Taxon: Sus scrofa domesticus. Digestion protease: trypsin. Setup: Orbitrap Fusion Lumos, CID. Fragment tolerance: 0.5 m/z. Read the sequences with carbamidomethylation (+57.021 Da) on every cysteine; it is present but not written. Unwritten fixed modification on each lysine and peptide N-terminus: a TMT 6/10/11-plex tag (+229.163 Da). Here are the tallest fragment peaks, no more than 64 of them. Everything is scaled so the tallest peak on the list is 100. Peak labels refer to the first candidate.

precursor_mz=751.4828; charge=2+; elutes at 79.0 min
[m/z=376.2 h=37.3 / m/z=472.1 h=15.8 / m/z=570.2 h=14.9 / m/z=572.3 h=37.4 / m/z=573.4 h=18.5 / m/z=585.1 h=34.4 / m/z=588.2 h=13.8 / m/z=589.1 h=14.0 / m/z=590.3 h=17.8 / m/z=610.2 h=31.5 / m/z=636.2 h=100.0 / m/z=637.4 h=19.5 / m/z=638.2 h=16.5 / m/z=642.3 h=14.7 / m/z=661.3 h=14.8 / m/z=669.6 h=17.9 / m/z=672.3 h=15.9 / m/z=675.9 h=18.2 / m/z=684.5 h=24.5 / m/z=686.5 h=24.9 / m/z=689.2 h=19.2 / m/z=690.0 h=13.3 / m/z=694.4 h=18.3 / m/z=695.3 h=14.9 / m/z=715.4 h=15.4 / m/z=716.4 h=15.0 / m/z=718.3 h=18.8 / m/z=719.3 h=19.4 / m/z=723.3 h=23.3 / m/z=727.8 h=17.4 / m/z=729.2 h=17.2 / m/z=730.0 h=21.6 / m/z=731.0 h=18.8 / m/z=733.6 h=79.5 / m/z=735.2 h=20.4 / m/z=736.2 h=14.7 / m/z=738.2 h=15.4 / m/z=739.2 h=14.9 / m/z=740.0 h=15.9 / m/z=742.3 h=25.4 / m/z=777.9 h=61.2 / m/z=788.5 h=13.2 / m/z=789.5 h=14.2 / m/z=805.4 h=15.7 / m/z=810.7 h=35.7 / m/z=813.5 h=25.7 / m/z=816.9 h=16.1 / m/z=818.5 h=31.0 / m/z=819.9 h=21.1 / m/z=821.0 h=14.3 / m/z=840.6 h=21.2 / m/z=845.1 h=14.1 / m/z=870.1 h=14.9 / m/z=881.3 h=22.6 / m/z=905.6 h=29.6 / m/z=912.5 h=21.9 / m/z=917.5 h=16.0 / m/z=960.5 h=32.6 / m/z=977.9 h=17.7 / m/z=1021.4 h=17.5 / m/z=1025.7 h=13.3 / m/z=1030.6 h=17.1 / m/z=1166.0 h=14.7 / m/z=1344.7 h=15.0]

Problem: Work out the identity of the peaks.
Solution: y1 376.2, b2 472.1, y8++ 572.3, y3 590.3, b4 684.5, prec-H2O++ 742.3, b5 813.5, y5 818.5, b6 912.5, y6 917.5, b7 1025.7, y7 1030.6

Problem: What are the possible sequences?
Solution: EILVEVLTK (0.99)